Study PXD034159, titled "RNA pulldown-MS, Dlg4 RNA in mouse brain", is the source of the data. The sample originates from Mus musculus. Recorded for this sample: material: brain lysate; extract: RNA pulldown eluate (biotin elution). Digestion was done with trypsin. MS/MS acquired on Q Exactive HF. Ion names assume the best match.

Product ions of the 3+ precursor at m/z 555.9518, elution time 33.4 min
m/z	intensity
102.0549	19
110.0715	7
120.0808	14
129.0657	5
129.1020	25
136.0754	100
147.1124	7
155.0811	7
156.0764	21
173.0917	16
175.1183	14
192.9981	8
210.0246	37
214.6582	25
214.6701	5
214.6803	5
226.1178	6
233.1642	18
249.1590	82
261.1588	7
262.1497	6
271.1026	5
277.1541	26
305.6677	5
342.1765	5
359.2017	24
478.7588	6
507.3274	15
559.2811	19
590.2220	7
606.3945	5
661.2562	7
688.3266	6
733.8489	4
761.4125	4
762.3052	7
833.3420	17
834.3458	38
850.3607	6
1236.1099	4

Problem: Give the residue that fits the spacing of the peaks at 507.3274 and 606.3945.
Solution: Gap of 99.0671 observed, consistent with residue mass 99.0684 for valine (V).

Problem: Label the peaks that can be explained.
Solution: 175.12 y1; 262.15 y2; 359.20 y3; 559.28 y5; 688.33 y6; 507.33 b5; 606.39 b6; 342.18 y3-NH3; 102.05 Imm-E

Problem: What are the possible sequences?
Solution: KAPPLVENEEAEPSR
Estimated confidence: confident